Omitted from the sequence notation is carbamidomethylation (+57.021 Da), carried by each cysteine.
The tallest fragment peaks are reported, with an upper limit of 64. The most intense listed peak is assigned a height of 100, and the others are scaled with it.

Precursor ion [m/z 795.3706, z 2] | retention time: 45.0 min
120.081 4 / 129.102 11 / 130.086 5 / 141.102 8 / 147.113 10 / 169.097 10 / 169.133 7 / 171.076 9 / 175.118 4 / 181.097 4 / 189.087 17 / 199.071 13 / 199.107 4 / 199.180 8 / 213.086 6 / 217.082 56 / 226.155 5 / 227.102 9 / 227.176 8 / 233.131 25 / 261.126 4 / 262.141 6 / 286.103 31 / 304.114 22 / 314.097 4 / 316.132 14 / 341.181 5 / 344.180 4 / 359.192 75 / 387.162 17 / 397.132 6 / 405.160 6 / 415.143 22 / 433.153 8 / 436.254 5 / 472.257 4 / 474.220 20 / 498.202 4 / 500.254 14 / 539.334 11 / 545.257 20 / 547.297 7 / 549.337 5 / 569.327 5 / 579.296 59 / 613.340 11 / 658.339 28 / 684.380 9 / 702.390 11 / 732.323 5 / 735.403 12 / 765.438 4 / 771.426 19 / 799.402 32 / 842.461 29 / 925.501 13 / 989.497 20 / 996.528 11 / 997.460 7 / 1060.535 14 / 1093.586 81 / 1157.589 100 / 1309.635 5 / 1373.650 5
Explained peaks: 147.11 y1, 262.14 y2, 359.19 y3, 474.22 y4, 545.26 y5, 658.34 y6, 771.43 y7, 842.46 y8, 989.50 y9, 1060.54 y10, 1157.59 y11, 579.30 y11^2, 1373.65 y13, 217.08 b2, 304.11 b3, 433.15 b4, 129.10 y1-18, 130.09 y1-17, 341.18 y3-18, 925.50 y9-64, 1093.59 y11-64, 547.30 y11-64^2, 199.07 b2-18, 286.10 b3-18, 415.14 b4-18, 189.09 a2, 405.16 a4, 141.10 internal PA-28, 169.10 internal PA, 199.11 internal EP-28, 199.18 internal LL-28, 213.09 internal DP, 227.10 internal EP, 227.18 internal LL, 316.13 internal PAM[+15.9949], 500.25 internal PAM[+15.9949]AL, 613.34 internal PAM[+15.9949]ALL
Possible sequences: {"TDSEPAM[+15.9949]ALLADPDK": 0.99}
Modifications: oxidation on M7
Chemical formula: C66H108N16O27S
Matched intensity: 78%
Protein's organism: Sordaria macrospora

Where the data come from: The sample was prepared from Sordaria macrospora. Sample details: strain: R19027 (wild type); genotype: wild type; genome: PRJNA391581; material: mycelium; time: 7 days; medium: BMM liquid medium; method: trypsin digestion, pH 8. Digestion protease: trypsin.